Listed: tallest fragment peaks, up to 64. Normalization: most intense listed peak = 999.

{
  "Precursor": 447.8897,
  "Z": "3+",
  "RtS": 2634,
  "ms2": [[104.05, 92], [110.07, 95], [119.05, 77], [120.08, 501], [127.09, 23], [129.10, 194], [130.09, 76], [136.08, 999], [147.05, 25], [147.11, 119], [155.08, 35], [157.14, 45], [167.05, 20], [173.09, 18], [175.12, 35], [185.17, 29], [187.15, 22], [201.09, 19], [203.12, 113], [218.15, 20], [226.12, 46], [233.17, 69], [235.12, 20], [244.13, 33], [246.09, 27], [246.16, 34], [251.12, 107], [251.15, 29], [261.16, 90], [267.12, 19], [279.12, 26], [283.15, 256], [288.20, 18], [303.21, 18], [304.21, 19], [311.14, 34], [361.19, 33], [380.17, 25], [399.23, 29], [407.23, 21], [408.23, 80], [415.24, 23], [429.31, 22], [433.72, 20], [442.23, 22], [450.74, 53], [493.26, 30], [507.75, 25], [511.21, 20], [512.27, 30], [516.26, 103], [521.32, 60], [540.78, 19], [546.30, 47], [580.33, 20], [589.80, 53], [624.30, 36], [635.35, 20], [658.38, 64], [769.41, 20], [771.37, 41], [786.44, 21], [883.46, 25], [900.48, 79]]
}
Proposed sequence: YFMNQHLFNK
Confidence: confident
Runners-up: n/a
Modifications: none; Elemental formula: C63H88N16O15S; Error: +10.2 ppm; Neutral mass: 1340.647 Da; Order not shown by the fragments: Q5-H6
Peaks accounted for: 104.05 immonium M, 110.07 immonium H, 120.08 immonium F, 129.10 y(1)-H2O, 130.09 y(1)-NH3, 136.08 immonium Y, 147.11 y(1), 244.13 y(2)-NH3, 246.09 internal MN, 251.12 internal FM-CO, 251.15 internal HL, 261.16 y(2), 279.12 internal FM, 283.15 a(2), 311.14 b(2), 408.23 y(3), 442.23 y(7)-NH3++, 450.74 y(7)++, 493.26 internal NQHL, 507.75 y(8)-NH3++, 511.21 internal MNQH, 516.26 y(8)++, 521.32 y(4), 589.80 y(9)++, 769.41 y(6)-NH3, 786.44 y(6), 883.46 y(7)-NH3, 900.48 y(7)

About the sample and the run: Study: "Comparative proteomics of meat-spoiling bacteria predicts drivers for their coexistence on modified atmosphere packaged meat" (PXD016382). Experimental condition: material: bacterial cells; medium: meat simulation medium; time: exponential growth phase. Digestion: trypsin. The peptide ions were fragmented by HCD; the mass spectrometer was Q Exactive HF-X.